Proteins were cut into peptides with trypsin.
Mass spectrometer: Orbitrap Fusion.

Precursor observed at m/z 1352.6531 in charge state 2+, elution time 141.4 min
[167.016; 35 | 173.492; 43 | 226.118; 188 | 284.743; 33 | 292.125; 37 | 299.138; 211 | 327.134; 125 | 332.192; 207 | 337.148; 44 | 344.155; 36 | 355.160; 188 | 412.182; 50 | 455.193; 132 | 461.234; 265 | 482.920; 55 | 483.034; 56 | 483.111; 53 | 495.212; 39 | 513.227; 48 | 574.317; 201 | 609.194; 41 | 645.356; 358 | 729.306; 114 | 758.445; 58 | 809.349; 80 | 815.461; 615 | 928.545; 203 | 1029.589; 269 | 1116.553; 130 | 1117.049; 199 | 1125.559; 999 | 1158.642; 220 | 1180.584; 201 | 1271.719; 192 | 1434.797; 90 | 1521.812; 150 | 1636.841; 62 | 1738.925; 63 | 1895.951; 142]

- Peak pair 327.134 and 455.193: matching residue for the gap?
  The difference is 128.059, which corresponds to glutamine (Q), residue mass 128.059.

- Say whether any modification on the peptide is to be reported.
  No, nothing to report.

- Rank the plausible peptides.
  YYQPQEGTTDSYLETIGLAIEGGAK
Probability correct: 0.99

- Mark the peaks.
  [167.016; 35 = none | 173.492; 43 = none | 226.118; 188 = int QP | 284.743; 33 = none | 292.125; 37 = none | 299.138; 211 = a2 | 327.134; 125 = b2 | 332.192; 207 = y4 | 337.148; 44 = int PQE-H2O | 344.155; 36 = none | 355.160; 188 = int PQE | 412.182; 50 = int PQEG | 455.193; 132 = b3 | 461.234; 265 = y5 | 482.920; 55 = none | 483.034; 56 = none | 483.111; 53 = none | 495.212; 39 = none | 513.227; 48 = int PQEGT | 574.317; 201 = y6 | 609.194; 41 = none | 645.356; 358 = y7 | 729.306; 114 = none | 758.445; 58 = y8 | 809.349; 80 = b6 | 815.461; 615 = y9 | 928.545; 203 = y10 | 1029.589; 269 = y11 | 1116.553; 130 = y22-H2O^2 | 1117.049; 199 = y22-NH3^2 | 1125.559; 999 = y22^2 | 1158.642; 220 = y12 | 1180.584; 201 = y23-H2O^2 | 1271.719; 192 = y13 | 1434.797; 90 = none | 1521.812; 150 = y15 | 1636.841; 62 = y16 | 1738.925; 63 = none | 1895.951; 142 = y19]

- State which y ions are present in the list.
  y4, y5, y6, y7, y8, y9, y10, y11, y12, y13, y15, y16, y19 and y22.

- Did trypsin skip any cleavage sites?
  It has none.